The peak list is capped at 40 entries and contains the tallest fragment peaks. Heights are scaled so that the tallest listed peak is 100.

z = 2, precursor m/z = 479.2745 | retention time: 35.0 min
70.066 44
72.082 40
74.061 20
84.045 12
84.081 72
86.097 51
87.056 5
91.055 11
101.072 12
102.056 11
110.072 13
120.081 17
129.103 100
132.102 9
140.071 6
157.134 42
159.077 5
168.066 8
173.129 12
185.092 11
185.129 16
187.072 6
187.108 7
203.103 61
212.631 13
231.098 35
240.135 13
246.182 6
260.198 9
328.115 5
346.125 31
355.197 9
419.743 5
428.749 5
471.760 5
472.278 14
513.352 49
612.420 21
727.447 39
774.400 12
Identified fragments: [(132.102, "y1"), (260.198, "y2"), (513.352, "y4"), (612.420, "y5"), (727.447, "y6"), (428.749, "y7²⁺"), (231.098, "b2"), (346.125, "b3"), (419.743, "y7-H2O²⁺"), (328.115, "b3-H2O"), (74.061, "a1"), (203.103, "a2"), (70.066, "imm P"), (72.082, "imm V"), (84.045, "imm E-H2O"), (84.081, "imm K-NH3"), (86.097, "imm L/I"), (102.056, "imm E")]
Putative peptide: TEDVPRKL (very high)
Modified residues: none; Formula: C41H72N12O14; Theoretical neutral mass: 956.5291 Da; Intensity explained: 60%; Bond coverage: 6 of 7; Protein match: Large ribosomal subunit protein eL6 (RPL6, Q02878); Position in protein: 118-125; Protein's organism: Homo sapiens; Measured neutral mass: 956.534 Da

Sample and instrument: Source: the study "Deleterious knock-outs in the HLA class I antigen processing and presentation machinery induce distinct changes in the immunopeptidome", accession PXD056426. The sample comes from Homo sapiens. Sample conditions: strain: HAP1; material: cultured cells; extract: HLA class I immunopeptides (W6/32 immunoprecipitation). No protease was added before measurement. How were the spectra acquired? On Q Exactive HF, using HCD.